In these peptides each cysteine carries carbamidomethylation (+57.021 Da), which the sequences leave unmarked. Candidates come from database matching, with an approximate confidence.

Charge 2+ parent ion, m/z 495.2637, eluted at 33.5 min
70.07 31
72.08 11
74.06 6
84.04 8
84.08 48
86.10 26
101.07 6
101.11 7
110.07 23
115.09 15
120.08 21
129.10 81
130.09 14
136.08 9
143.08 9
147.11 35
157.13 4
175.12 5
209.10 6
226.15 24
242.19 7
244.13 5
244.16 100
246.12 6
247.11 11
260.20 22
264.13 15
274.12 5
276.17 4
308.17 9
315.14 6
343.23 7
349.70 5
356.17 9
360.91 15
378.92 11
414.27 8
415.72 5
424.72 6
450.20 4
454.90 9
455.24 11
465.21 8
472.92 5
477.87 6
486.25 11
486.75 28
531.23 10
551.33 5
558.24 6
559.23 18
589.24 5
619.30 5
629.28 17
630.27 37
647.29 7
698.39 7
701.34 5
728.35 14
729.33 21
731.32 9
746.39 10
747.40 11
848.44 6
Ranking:
* QYFHAVPK, probability 99%
Modified residues: none | Calculated mass: 988.5131 Da | Mass error: -0.2 ppm | Intensity explained: 74% | Bond coverage: 6 of 7 | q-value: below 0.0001 | Protein: Hit-family hydrolase (BATR1942_02645, A0ABM5LU96) | Precursor neutral mass: 988.513 Da | Residues the ladder does not order: Q1-Y2
Interpreted peaks: 70.07: P immonium; 72.08: V immonium; 84.04: Q-NH3 immonium; 84.08: K-NH3 immonium; 101.07: a1; 101.11: K immonium; 110.07: H immonium; 120.08: F immonium; 129.10: y1-H2O; 130.09: y1-NH3; 136.08: Y immonium; 147.11: y1; 209.10: internal HA; 226.15: y2-H2O; 244.16: y2; 264.13: a2; 274.12: b2-H2O; 276.17: y5 2+; 308.17: internal HAV; 315.14: b5-H2O 2+; 343.23: y3; 349.70: y6 2+; 356.17: internal FHA; 414.27: y4; 455.24: internal FHAV; 486.25: prec-H2O 2+; 486.75: prec-NH3 2+; 551.33: y5; 558.24: b4-H2O; 559.23: b4-NH3; 619.30: a5; 629.28: b5-H2O; 630.27: b5-NH3; 647.29: b5; 698.39: y6; 728.35: b6-H2O; 729.33: b6-NH3

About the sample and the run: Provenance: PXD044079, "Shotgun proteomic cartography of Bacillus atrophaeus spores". Source organism: Bacillus atrophaeus ATCC 9372. Sample conditions: strain: ATCC 9372; material: spores; extract: SDS-PAGE single band, trypsin digest. Enzymatic digestion was performed using trypsin. Tandem mass spectra were obtained on Q Exactive HF.